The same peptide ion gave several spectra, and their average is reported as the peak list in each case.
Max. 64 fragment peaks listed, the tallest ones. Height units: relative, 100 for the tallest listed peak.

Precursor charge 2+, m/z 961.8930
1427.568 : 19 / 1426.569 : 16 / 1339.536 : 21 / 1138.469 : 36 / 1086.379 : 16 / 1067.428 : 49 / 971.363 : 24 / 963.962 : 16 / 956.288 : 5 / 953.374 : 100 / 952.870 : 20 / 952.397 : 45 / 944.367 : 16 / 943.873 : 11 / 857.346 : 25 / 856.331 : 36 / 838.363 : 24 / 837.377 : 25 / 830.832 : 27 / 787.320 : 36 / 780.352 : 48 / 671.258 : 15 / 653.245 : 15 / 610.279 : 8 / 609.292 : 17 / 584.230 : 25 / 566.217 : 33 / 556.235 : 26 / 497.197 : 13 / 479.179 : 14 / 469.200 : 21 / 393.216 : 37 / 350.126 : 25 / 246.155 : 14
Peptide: FDSFSSNADN[+0.9840]GGNDTFAR
Estimated confidence: 85%
Also possible: FDSFSSNADNGGN[+0.9840]DTFAR (confidence 15%)
Modifications: deamidation on N10
Chemical formula: C80H111N23O33
Intensity explained: 91%
Backbone bonds with an ion: 13 of 17
Residues the ladder does not order: F1-D2, G12-N13, D14-T15, A17-R18
Assigned peaks under the best match: 246.155 y(2)+, 350.126 b(3)+, 393.216 y(3)+, 469.200 a(4)+, 479.179 b(4)-H2O+, 497.197 b(4)+, 556.235 a(5)+, 566.217 b(5)-H2O+, 584.230 b(5)+, 609.292 y(5)+, 653.245 b(6)-H2O+, 671.258 b(6)+, 780.352 y(7)+, 787.320 y(15)++, 830.832 y(16)++, 837.377 y(8)+, 856.331 b(8)+, 857.346 b(8)+ 13C, 952.397 y(9)+, 952.870 prec-H2O++, 953.374 prec-NH3++, 971.363 b(9)+, 1067.428 y(10)+, 1086.379 b(10)+, 1138.469 y(11)+, 1339.536 y(13)+, 1426.569 y(14)+, 1427.568 y(14)+ 13C

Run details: Source organism: Zea mays. How were the ions fragmented? By CID.